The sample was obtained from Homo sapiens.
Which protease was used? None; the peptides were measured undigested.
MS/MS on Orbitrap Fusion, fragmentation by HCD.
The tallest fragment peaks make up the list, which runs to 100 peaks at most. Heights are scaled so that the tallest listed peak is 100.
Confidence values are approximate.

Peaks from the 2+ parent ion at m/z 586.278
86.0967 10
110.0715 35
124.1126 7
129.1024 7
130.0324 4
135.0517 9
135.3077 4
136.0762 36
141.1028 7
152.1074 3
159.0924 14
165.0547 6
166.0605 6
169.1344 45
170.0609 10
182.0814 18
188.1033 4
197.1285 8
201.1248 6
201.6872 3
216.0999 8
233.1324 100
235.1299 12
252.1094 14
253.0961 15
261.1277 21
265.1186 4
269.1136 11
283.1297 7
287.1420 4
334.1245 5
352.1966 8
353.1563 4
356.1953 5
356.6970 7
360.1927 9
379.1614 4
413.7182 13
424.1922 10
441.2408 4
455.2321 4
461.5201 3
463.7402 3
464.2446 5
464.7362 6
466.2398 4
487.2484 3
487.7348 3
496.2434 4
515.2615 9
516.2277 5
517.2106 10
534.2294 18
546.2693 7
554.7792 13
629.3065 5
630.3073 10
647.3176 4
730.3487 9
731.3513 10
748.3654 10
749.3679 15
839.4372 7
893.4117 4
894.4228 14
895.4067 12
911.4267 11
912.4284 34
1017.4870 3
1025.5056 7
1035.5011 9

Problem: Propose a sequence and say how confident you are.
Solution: M[+15.9949]LYTIHNTY (0.99)

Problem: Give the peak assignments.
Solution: a2 at 233.1324, Y immonium at 136.0762, H immonium at 110.0715, b2 at 261.1277, y1 at 182.0814, y4 at 534.2294, int(HN) at 252.1094, y7 at 911.4267, y4-NH3 at 517.2106, L/I immonium at 86.0967, y6 at 748.3654, b3 at 424.1922, b3-CH4SO at 360.1927, int(YTIH) at 515.2615, y6-H2O at 730.3487, int(NT) at 216.0999, int(TIH) at 352.1966, b2-CH4SO at 197.1285, y2 at 283.1297, y5-H2O at 629.3065, y5 at 647.3176, y2-H2O at 265.1186, y7-H2O at 893.4117, int(HNT) at 353.1563, int(NT-CO) at 188.1033, int(TIHN) at 466.2398, y3-H2O at 379.1614

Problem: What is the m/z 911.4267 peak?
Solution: That peak, m/z 911.4267, is y7: the last 7 residues (YTIHNTY), charge 1+.

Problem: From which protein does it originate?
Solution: rRNA N(6)-adenosine-methyltransferase METTL5 (METTL5, Q9NRN9), residues 39 to 47.

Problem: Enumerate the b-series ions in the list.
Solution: b2 and b3.